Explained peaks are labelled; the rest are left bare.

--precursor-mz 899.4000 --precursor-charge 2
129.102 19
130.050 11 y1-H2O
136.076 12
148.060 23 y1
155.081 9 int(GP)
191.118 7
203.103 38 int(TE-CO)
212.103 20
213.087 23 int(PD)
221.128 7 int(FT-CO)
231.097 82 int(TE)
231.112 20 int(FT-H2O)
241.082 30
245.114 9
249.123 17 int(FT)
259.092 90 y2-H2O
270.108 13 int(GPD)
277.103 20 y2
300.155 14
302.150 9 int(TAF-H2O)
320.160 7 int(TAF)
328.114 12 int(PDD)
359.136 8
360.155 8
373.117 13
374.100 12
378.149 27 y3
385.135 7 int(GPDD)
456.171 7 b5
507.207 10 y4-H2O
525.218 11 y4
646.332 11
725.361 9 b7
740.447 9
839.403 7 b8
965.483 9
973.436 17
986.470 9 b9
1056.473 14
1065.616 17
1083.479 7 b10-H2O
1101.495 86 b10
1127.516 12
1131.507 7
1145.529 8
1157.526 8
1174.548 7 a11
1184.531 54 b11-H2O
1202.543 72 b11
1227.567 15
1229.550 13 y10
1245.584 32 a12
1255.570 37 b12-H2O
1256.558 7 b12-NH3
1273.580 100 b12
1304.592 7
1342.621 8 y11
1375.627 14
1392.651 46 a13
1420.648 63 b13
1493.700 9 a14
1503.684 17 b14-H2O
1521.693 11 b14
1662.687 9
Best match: AGPDDIRNFDTAFTEE
Confidence in the match: firm
Lower-ranked matches: none
Formula: C77H112N20O30
Precursor mass error: +0.1 ppm
Intensity explained: 77%
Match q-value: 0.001
Protein match: Serine/threonine-protein kinase Sgk3 (SGK3, Q96BR1)
Protein's organism: Homo sapiens
Observed mass: 1796.785 Da
Stretches of unproven order: A1-D5

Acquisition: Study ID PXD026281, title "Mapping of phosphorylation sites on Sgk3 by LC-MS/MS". Biological source: Homo sapiens. Experimental condition: strain: HEK 293T cells (expression host); material: purified recombinant Sgk3 protein; extract: GluC digest. Digestion protease: Glu-C. Data were collected on Q Exactive. Fragment peaks have been charge-reduced to 1+ wherever their charge could be determined.